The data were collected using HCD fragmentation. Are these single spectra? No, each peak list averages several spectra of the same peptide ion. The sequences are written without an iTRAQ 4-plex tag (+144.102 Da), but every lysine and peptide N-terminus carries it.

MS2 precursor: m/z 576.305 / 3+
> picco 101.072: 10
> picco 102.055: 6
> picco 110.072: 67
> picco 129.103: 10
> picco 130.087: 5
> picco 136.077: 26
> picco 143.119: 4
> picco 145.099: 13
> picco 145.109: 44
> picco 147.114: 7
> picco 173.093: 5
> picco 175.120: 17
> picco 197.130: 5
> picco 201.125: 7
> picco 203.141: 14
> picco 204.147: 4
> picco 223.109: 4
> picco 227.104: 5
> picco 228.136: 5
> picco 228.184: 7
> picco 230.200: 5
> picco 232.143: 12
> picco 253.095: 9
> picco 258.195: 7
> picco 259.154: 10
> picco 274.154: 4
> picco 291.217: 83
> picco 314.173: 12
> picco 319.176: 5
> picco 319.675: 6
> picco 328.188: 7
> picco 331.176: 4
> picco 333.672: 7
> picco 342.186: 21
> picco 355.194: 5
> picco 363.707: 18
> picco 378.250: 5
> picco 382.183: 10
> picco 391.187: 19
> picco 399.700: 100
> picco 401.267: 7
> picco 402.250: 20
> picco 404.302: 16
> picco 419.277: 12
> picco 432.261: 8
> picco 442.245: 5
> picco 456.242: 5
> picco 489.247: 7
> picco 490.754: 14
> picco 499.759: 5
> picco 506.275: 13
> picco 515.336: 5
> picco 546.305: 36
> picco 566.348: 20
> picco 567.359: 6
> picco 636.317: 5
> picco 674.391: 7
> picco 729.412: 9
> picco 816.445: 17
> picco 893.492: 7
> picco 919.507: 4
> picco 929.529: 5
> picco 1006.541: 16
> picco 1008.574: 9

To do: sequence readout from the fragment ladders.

Precursor m/z = 576.305, charge = 3+, neutral mass = 1725.893 Da.

The y-ion series, read from the C-terminus, with a start of 19.018 (water plus a proton):
y1 291.217: +272.199 = K(+144.10)
y2 419.277: +128.060 = Q
y3 566.348: +147.071 = F
y4 729.412: +163.064 = Y
y5 816.445: +87.033 = S
y6 929.529: +113.084 = L/I
The gap from the last y ion to the whole peptide (MH+) is 797.37, which corresponds to residues left unassigned

In the b series, reading runs from the N-terminus and begins at a proton (1.007):
b1 232.143: +231.136 = S with the terminal +144.10
b2 319.176: +87.033 = S
b3 432.261: +113.085 = L/I
b4 546.305: +114.044 = N

Joining the ladders at b 546.305 and y 929.529: 252.07 = possibly D + H (order not shown)

These singly charged ions give only part of the sequence: SSLN<gap 252.07>LSYFQK. Read L as L or I.

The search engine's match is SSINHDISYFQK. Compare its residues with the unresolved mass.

HD accounts for the 252.07 gap (calc. 252.086).
Calculated mass 1725.893 Da; observed 1725.893 Da.

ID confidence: 0.99
Ions assigned: 101.072 -> immonium Q, 110.072 -> immonium H, 136.077 -> immonium Y, 145.109 -> tag ion, 201.125 -> int(SI), 204.147 -> a1, 228.136 -> int(IN), 232.143 -> b1, 253.095 -> int(HD), 291.217 -> y1, 319.176 -> b2, 333.672 -> b5-NH3^2, 342.186 -> b5^2, 391.187 -> b6-NH3^2, 399.700 -> b6^2, 401.267 -> y2-H2O, 402.250 -> y2-NH3, 419.277 -> y2, 432.261 -> b3, 456.242 -> b7^2, 490.754 -> b8-H2O^2, 499.759 -> b8^2, 546.305 -> b4, 566.348 -> y3, 567.359 -> y3 iso1, 729.412 -> y4, 816.445 -> y5, 929.529 -> y6